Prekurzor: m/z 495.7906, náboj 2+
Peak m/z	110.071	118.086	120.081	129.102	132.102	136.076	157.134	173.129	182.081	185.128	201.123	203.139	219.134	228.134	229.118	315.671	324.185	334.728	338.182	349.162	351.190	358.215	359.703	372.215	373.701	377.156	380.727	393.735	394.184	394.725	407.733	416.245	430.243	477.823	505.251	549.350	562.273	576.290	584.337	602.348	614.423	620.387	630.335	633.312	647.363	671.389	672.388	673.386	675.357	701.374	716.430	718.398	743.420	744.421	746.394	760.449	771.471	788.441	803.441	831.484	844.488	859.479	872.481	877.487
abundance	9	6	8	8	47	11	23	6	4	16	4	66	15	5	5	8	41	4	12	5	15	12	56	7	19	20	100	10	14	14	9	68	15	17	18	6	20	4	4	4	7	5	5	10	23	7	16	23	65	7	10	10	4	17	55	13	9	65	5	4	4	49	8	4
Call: (-17.03)-QQHKGIIAI, almost certain
Calculated mass: 989.5658 Da | Bond coverage: 6 of 8 | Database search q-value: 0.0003 | Protein's organism: Homo sapiens | Stretches of unproven order: Q1-H3
Explained peaks: 110.07 (Imm-H), 132.10 (y1), 185.13 (y2-H2O), 203.14 (y2), 338.18 (b6++), 349.16 (a3), 377.16 (b3), 394.73 (b7++), 430.24 (b8++), 505.25 (b4), 562.27 (b5), 614.42 (y6), 647.36 (a6), 675.36 (b6), 760.45 (a7), 788.44 (b7), 831.48 (a8), 859.48 (b8)

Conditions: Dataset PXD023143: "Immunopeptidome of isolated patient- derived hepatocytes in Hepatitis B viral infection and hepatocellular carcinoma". organism=Homo sapiens. The study maps HLA class I peptides presented by primary hepatocytes isolated from liver tissue of patients with HBV infection and/or hepatocellular carcinoma, to find HBV-derived and tumour-associated antigen peptides for immunotherapy. Hepatocytes from tumour-free and tumour tissues were isolated without perfusion, HLA-I complexes were immunoprecipitated, and the eluted peptides were identified by LC-MS/MS. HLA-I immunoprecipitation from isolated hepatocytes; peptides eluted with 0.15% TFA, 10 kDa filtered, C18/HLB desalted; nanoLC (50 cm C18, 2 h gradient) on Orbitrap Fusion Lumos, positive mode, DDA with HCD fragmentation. Sample conditions: extract: HLA-I bound peptides (immunoprecipitation). The samples were not digested with a protease. The spectra come from Orbitrap Fusion Lumos, and fragmentation was by HCD.